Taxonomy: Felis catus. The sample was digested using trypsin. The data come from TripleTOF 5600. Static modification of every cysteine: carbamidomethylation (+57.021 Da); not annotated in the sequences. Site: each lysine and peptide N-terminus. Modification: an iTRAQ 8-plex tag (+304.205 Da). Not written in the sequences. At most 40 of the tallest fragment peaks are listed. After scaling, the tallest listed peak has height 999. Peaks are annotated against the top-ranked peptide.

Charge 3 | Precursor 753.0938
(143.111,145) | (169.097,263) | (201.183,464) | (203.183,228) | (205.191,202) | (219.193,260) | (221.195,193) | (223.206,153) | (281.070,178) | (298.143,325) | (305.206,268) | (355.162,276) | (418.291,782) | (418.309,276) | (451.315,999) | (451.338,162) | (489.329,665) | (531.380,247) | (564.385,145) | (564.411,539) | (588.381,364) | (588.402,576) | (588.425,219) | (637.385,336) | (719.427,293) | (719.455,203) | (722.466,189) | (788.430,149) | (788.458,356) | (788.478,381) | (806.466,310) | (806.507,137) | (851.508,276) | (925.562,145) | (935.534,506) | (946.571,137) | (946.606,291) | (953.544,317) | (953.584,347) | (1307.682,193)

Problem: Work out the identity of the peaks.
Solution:
451.315 → y(1)
564.411 → y(2)
722.466 → y(4)
851.508 → y(5)
418.291 → b(1)
489.329 → b(2)
588.402 → b(3)
719.455 → b(4)
806.466 → b(5)
953.544 → b(6)
1307.682 → b(10)
788.458 → b(5)-H2O
935.534 → b(6)-H2O
169.097 → int. PA

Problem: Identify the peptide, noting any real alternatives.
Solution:
#1 IAVMSFPAEGVESAIK (confidence 0.99)

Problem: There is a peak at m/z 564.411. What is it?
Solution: m/z 564.411: y(2), the last 2 residues (IK), charge 1+.

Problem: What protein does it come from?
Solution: Cyclin G associated kinase (GAK, A0ABI7VUM1), residues 417 to 432.

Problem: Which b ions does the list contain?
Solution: b1, b2, b3, b4, b5, b6 and b10.